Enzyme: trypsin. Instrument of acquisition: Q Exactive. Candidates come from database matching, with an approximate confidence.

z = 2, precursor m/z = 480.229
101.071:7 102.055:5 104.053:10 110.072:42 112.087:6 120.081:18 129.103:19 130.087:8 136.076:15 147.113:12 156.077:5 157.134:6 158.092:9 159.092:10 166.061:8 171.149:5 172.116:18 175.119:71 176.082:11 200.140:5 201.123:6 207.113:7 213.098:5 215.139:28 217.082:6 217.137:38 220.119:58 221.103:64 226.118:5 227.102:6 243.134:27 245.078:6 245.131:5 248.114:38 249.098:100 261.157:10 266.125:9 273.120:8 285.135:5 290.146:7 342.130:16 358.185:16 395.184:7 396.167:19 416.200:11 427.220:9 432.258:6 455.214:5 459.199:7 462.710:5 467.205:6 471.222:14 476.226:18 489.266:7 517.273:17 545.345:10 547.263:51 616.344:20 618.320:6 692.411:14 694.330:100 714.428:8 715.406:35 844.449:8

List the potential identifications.
  QHFAWDR: near certain

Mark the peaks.
| m/z | ion |
|---|---|
| 175.119 | y1 |
| 290.146 | y2 |
| 476.226 | y3 |
| 547.263 | y4 |
| 694.330 | y5 |
| 416.200 | y6^2+ |
| 266.125 | b2 |
| 158.092 | y1-17 |
| 273.120 | y2-17 |
| 459.199 | y3-17 |
| 248.114 | b2-18 |
| 249.098 | b2-17 |
| 395.184 | b3-18 |
| 396.167 | b3-17 |
| 467.205 | b4-17 |
| 101.071 | a1 |
| 471.222 | precursor-18^2+ |
| 285.135 | int(HF) |
| 110.072 | imm. H |
| 112.087 | imm. R-17 |
| 120.081 | imm. F |
| 159.092 | imm. W |
Probably co-isolated: LEVVVNER, charge 2, m/z 479.27; its peaks: b2 243.134, y4 517.273, y5 616.344, y6 715.406, y7 844.449